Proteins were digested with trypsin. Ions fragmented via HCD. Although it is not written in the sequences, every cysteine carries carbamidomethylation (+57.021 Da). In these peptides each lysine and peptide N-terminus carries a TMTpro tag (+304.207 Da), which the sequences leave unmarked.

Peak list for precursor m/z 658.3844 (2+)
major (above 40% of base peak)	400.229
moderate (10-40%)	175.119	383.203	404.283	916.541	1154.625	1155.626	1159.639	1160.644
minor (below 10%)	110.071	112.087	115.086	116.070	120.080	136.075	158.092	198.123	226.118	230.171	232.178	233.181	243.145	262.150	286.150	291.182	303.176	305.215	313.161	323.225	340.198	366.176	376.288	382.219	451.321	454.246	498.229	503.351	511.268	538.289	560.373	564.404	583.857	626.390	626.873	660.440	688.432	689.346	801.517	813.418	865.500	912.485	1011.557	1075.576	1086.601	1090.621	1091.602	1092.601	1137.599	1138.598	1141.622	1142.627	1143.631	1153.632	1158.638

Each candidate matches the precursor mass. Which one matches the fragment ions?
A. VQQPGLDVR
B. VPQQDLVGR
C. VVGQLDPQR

Option C. The number of matched b and y ions is 3 for A, 3 for B and 11 for C.

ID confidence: 99%
Peak labels: 400.229 -> y3+; 175.119 -> y1+; 916.541 -> b6+; 404.283 -> b1+; 383.203 -> y3-NH3+; 503.351 -> b2+; 688.432 -> b4+; 226.118 -> PQ internal; 376.288 -> a1+; 305.215 -> intact tag; 912.485 -> y8+; 382.219 -> y3-H2O+; 286.150 -> y2-NH3+; 560.373 -> b3+; 813.418 -> y7+; 801.517 -> b5+; 158.092 -> y1-NH3+; 498.229 -> y4-NH3+; 303.176 -> y2+; 660.440 -> a4+; 112.087 -> Imm-R-NH3; 198.123 -> PQ-CO internal